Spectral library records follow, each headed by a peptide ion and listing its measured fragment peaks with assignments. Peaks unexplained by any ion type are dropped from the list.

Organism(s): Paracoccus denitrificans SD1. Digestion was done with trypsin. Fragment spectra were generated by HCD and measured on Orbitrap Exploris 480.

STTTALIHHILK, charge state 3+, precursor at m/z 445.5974
	110.074;39 imm. H
	130.088;55 y1-17
	147.113;59 y1
	161.092;100 a2
	171.076;26 b2-18
	189.087;66 b2
	256.129;32 internal-TTA-18
	260.197;32 y2
	274.140;17 internal-TTA
	324.204;16 y5(2+)
	437.287;19 y7(2+)
	472.806;38 y8(2+)
	501.292;18 internal-LIHH
	510.340;31 y4
	523.330;46 y9(2+)
	573.853;49 y10(2+)
	647.398;50 y5
	760.481;36 y6
	873.567;24 y7
	944.606;32 y8
Chance of being right: 99%

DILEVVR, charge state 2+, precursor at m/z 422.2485
	72.082;18 imm. V
	84.045;4 imm. E-18
	86.097;92 imm. L/I
	88.040;4 a1
	102.055;7 imm. E
	158.092;3 y1-17
	175.119;24 y1
	201.123;100 a2
	215.140;4 internal-LE-28
	229.117;16 b2
	243.134;6 internal-LE
	257.161;3 y2-17
	274.188;3 y2
	373.256;13 y3
	502.298;21 y4
	615.382;51 y5
Chance of being right: 99%

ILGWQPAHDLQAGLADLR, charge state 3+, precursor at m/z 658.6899
	159.092;33 imm. W
	175.119;11 y1
	199.180;100 a2
	216.113;12 internal-GW-28
	227.175;33 b2
	244.108;24 internal-GW
	284.196;14 b3
	288.203;89 y2
	306.155;5 internal-PAH
	315.144;8 internal-WQ
	357.191;7 internal-LGW
	372.167;14 internal-GWQ
	403.232;5 y3
	421.183;9 internal-PAHD
	474.266;13 y4
	485.250;8 internal-LGWQ
	534.267;7 internal-PAHDL
	587.349;5 y5
	604.822;23 y11(2+)
	640.340;6 y12(2+)
	644.374;27 y6
	662.328;8 internal-PAHDLQ
	688.867;71 y13(2+)
	715.410;34 y7
	743.892;25 y14-18(2+)
	744.386;44 y14-17(2+)
	843.465;18 y8
	865.933;8 y16-17(2+)
	874.444;61 y16(2+)
	930.990;21 y17(2+)
	956.548;19 y9
	1071.579;23 y10
	1208.638;14 y11
	1279.677;7 y12
	1376.729;41 y13
Chance of being right: 99%

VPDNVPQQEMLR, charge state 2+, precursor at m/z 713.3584
	169.133;6 a2
	175.119;6 y1
	197.128;5 b2
	213.087;5 internal-PD
	230.077;1 internal-DN
	288.203;1 y2
	327.130;16 internal-PDN
	398.203;14 a4
	409.172;6 b4-17
	426.198;28 b4
	451.232;5 y7(2+)
	497.271;15 a5
	508.240;2 b5-17
	525.267;14 b5
	655.317;1 y11-17(2+)
	663.827;16 y11(2+)
	704.844;2 parent-17(2+)
	884.423;1 y7-17
	901.455;100 y7
	1000.519;5 y8
	1114.572;7 y9
	1229.600;14 y10
Chance of being right: 99%